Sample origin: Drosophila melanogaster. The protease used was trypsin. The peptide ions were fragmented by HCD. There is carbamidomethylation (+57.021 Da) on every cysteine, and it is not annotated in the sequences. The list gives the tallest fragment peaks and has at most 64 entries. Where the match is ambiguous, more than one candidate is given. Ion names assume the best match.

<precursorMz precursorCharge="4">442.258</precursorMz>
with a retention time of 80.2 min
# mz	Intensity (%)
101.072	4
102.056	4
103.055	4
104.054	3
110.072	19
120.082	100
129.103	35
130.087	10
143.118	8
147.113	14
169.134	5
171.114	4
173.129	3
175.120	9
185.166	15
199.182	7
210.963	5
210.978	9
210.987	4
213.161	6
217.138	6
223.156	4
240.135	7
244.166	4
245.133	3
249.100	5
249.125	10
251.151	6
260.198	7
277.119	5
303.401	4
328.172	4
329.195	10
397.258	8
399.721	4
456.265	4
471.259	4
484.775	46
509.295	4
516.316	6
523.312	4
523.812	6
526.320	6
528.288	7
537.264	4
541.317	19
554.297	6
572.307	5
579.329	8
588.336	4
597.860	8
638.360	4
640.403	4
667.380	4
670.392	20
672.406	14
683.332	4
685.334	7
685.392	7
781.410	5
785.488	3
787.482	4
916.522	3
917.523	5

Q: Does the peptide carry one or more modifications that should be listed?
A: No, none to report.

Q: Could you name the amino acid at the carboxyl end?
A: Arginine, written R.

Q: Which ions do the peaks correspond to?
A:
- 101.072: imm(Q)
- 175.120: y1
- 399.721: y6++
- 456.265: y7++
- 471.259: b4
- 484.775: y8++
- 528.288: y4
- 541.317: y9++
- 554.297: b5-H2O
- 572.307: b5
- 597.860: y10++
- 667.380: b6-H2O
- 685.392: b6
- 781.410: y6-NH3

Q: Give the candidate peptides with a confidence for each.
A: DKNITLIGINRPQQR, firm, 99%